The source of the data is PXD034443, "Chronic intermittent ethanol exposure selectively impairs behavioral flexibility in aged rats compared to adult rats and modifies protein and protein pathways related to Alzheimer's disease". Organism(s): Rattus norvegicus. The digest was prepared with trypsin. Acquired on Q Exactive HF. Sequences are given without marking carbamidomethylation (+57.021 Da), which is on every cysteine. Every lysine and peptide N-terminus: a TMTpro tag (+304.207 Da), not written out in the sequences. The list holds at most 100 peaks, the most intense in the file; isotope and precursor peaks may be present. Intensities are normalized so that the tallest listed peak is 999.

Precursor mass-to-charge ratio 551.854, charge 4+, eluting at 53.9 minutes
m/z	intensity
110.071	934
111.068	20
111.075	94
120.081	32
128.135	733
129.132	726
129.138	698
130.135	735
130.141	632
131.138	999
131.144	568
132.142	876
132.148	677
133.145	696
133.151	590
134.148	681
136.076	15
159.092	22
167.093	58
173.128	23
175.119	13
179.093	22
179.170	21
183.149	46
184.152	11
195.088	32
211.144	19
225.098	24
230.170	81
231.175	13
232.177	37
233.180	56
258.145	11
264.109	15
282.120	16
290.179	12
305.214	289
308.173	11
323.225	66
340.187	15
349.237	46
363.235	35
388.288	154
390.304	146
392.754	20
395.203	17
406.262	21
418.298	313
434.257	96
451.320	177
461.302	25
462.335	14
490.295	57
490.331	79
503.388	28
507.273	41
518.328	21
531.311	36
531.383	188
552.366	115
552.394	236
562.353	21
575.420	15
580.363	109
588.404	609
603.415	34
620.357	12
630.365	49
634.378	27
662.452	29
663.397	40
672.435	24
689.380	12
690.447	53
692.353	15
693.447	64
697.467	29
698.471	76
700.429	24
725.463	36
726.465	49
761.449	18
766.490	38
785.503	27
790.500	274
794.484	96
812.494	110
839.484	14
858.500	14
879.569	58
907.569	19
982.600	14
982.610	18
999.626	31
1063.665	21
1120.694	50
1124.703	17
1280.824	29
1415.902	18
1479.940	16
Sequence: LIGHSLGKPLEK
Match confidence: 99%
Theoretical neutral mass: 2203.3874 Da
Intensity explained: 86%
From protein: Rab3 GTPase-activating protein catalytic subunit (Rab3gap1, F1LP59)
Position in protein: 65-76
Organism: Rattus norvegicus
What each peak is: 131.138 reporter ion, 110.071 H immonium, 132.142 reporter ion, 130.135 reporter ion, 128.135 reporter ion, 129.132 reporter ion, 129.138 reporter ion, 133.145 reporter ion, 134.148 reporter ion, 132.148 reporter ion, 130.141 reporter ion, 588.404 b3, 133.151 reporter ion, 131.144 reporter ion, 418.298 b1, 305.214 intact tag, 790.500 y4, 531.383 b2, 451.320 y1, 390.304 a1, 812.494 b5, 580.363 y2, 794.484 b5-H2O, 111.075 H immonium iso1, 490.331 internal GK, 693.447 y3, 167.093 internal GH-CO, 690.447 internal SLGK, 183.149 internal PL-CO, 725.463 b4, 363.235 b4^2, 603.415 internal LGK, 195.088 internal GH, 697.467 a4, 503.388 a2, 225.098 internal HS, 562.353 y2-H2O, 211.144 internal PL, 907.569 b6-H2O, 395.203 internal IGHS, 1479.940 y8, 282.120 internal GHS, 264.109 internal GHS-H2O, 340.187 internal PLE, 982.600 b7, 462.335 internal GK-CO, 258.145 internal SLG, 308.173 internal IGH, 184.152 internal PL-CO iso1